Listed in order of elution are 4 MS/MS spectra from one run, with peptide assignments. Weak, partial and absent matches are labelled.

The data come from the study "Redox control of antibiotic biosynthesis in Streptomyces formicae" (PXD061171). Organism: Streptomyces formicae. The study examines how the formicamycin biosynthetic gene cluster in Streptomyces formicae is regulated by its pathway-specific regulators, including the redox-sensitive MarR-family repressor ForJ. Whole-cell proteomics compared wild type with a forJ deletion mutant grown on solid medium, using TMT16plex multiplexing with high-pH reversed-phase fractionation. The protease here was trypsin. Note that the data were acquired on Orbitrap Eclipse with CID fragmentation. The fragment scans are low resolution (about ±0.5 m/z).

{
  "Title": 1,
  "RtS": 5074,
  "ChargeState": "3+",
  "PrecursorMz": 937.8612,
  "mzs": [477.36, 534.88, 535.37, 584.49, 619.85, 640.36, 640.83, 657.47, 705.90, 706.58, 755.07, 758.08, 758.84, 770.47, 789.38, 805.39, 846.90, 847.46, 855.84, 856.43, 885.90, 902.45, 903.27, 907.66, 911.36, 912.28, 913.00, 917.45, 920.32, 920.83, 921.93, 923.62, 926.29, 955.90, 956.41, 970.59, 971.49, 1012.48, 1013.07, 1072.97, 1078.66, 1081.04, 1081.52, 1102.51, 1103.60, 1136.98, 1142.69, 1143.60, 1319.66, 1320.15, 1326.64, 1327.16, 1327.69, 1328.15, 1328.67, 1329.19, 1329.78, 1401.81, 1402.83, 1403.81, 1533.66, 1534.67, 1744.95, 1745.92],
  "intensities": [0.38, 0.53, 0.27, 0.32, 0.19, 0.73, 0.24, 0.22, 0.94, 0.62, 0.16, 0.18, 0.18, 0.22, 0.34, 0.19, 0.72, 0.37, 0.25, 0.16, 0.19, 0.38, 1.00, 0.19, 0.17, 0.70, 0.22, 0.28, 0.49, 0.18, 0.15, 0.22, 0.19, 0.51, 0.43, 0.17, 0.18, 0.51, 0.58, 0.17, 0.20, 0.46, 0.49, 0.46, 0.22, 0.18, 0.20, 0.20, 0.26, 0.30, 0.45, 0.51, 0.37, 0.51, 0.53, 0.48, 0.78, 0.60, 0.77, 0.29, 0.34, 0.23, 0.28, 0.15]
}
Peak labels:
657.47 → y6
770.47 → y7
970.59 → y9
1142.69 → y11
1401.81 → y14
477.36 → b3^2
534.88 → b4^2
584.49 → b5^2
619.85 → b6^2
705.90 → b8^2
885.90 → b12^2
1319.66 → b21^2
Likeliest peptide: (tmtpro)-K(tmtpro)TDDVAGDGTTTATVLAQALVR [0.99]
Order not shown by the fragments: K1-D3, G7-D8, G9-T11, T14-V15, A17-V21

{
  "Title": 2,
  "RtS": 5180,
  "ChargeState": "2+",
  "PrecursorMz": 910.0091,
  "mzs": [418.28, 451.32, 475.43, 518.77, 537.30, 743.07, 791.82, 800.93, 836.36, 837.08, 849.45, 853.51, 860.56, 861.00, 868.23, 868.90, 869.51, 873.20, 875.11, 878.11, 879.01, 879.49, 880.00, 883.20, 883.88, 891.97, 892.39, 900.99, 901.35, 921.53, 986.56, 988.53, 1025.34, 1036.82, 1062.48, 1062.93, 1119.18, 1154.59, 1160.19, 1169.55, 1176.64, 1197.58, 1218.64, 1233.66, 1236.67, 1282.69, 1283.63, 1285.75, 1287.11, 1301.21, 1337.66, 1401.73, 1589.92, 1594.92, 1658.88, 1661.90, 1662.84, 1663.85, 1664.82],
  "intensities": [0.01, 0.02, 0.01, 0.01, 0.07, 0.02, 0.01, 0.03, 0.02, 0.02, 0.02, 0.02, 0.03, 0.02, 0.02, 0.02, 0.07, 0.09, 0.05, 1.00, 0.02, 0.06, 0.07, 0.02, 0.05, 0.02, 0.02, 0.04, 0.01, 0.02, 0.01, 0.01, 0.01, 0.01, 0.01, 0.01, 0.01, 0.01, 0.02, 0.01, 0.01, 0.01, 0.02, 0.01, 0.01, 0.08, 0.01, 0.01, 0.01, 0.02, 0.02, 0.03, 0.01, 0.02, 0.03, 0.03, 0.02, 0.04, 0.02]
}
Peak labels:
537.30 → y5
1401.73 → y13
1282.69 → b9
900.99 → parent-18^2
1283.63 → b9 iso1
Likeliest peptide: (tmtpro)-LGM(ox)FELTGLPPAPR [0.90]
Order not shown by the fragments: G2-L9, P10-R14

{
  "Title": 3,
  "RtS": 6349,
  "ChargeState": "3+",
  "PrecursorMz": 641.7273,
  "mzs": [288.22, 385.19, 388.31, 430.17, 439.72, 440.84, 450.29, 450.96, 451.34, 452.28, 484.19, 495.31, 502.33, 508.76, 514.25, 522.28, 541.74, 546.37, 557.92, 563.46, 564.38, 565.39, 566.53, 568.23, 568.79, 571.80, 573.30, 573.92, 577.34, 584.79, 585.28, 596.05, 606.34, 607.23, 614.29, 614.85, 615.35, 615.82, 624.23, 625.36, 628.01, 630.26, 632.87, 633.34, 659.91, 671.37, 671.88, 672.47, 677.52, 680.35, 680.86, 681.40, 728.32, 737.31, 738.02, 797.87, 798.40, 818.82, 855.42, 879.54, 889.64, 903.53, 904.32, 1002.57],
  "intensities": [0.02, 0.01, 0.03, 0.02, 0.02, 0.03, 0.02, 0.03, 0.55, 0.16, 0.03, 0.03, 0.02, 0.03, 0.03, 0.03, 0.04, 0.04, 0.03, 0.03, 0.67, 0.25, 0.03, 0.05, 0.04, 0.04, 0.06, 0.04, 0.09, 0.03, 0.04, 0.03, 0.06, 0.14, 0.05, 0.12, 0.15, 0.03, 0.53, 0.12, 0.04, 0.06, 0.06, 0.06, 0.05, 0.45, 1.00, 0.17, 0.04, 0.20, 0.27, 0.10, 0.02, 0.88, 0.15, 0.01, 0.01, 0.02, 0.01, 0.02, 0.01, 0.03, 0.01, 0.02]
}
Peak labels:
451.34 → y1
564.38 → y2
677.52 → y3
903.53 → b5
508.76 → b6^2
573.30 → b7^2
624.23 → b8^2
680.35 → b9^2
737.31 → b10^2
614.85 → b8-18^2
671.37 → b9-18^2
633.34 → a3
565.39 → y2 iso1
Likeliest peptide: (tmtpro)-LQDELLETLLK(tmtpro) [0.80]

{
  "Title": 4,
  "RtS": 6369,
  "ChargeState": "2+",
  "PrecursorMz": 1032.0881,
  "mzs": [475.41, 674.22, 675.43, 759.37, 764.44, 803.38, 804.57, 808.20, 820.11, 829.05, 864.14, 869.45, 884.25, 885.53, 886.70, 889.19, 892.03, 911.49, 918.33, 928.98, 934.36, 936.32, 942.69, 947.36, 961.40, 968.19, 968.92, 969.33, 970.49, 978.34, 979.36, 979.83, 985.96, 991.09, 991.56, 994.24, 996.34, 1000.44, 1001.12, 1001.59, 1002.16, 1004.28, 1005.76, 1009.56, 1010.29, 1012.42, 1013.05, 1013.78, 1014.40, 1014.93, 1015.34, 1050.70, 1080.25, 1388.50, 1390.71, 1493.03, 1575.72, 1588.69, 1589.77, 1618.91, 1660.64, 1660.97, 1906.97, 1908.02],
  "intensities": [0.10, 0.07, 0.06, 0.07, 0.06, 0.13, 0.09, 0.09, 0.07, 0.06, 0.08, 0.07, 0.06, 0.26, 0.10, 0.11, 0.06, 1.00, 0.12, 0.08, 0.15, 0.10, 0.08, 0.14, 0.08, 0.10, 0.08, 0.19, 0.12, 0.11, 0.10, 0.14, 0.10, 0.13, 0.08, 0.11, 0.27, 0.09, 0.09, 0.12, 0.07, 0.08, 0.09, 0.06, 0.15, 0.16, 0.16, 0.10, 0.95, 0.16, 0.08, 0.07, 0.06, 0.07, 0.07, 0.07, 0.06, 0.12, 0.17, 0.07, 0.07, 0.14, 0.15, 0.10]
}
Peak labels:
674.22 → y6
803.38 → y7
918.33 → y8
1588.69 → y14
475.41 → b2
885.53 → b6
1014.40 → b7-18 or y9-17
804.57 → y7 iso1
886.70 → b6 iso1
Likeliest peptide: (tmtpro)-VAPSIIFIDEIDTIGR [0.55]